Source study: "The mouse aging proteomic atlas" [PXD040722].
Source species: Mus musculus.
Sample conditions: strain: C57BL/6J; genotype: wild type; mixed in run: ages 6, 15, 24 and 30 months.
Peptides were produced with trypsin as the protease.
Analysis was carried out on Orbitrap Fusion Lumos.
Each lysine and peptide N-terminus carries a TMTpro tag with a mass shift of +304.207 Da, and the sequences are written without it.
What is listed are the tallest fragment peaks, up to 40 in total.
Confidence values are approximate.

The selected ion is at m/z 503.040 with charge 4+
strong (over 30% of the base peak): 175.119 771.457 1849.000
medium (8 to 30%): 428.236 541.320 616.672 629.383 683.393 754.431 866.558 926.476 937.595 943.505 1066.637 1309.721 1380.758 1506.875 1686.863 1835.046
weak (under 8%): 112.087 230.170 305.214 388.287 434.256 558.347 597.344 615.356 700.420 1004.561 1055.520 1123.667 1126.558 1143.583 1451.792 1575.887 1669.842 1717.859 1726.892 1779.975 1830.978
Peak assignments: [(175.12, "y1 +R"), (558.35, "y4 +LNR"), (629.38, "y5 +A"), (700.42, "y6 +A"), (771.46, "y7 +A"), (943.51, "y9 +GD"), (1143.58, "y11 +AE"), (1575.89, "y12 +K"), (434.26, "b1 +E"), (866.56, "b2 +K"), (937.60, "b3 +A"), (1066.64, "b4 +E"), (1123.67, "b5 +G"), (1309.72, "b7 +DA"), (1380.76, "b8 +A"), (1451.79, "b9 +A"), (428.24, "y3-NH3"), (541.32, "y4-NH3"), (683.39, "y6-NH3"), (754.43, "y7-NH3"), (926.48, "y9-NH3"), (1055.52, "y10-NH3"), (1126.56, "y11-NH3"), (112.09, "R-NH3 immonium"), (305.21, "whole tag")]
Putative peptide: EKAEGDAAALNRR, probability 99%
Mods: only the fixed ones | Calculated monoisotopic mass: 2008.1311 Da | Matched intensity: 66% | Cleavages seen: 10 of 12 | Source protein: Tropomyosin alpha-4 chain (Tpm4, Q6IRU2) | Organism: Mus musculus | Order taken from the database: L10-R12